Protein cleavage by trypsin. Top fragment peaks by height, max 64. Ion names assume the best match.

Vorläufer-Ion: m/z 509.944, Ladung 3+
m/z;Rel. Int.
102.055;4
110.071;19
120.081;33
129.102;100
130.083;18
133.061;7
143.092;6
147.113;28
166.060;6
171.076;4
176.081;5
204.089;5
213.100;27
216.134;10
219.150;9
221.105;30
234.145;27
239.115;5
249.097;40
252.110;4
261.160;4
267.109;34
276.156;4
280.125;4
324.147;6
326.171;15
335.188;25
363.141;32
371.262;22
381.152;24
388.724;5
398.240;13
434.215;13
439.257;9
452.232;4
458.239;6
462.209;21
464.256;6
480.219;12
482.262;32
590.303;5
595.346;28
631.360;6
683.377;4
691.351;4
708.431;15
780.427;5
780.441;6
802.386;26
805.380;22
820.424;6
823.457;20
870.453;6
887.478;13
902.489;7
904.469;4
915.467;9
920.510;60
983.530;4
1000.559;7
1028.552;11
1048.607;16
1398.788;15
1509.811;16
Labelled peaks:
- y1, 147.113
- y2, 234.145
- y4, 482.262
- y5, 595.346
- y6, 708.431
- y7, 823.457
- y8, 920.510
- y9, 1048.607
- y11++, 631.360
- y12, 1398.788
- b2, 267.109
- b3, 381.152
- b4, 480.219
- y1-H2O, 129.102
- y2-H2O, 216.134
- y4-H2O, 464.256
- b2-H2O, 249.097
- b3-H2O, 363.141
- b4-H2O, 462.209
- b5-H2O, 590.303
- b7-H2O, 802.386
- b8-H2O, 915.467
- b8-H2O++, 458.239
- b9-H2O, 1028.552
- a1, 102.055
- a2, 239.115
- int(HN), 252.110
- int(LF), 261.160
- int(PDI), 326.171
- int(PDIL), 439.257
- imm H, 110.071
- imm F, 120.081
Top candidate: EHNVKPDILFTSK
ID confidence: confident, 99%
Mods: none
Calculated monoisotopic mass: 1526.8093 Da
Intensity explained: 68%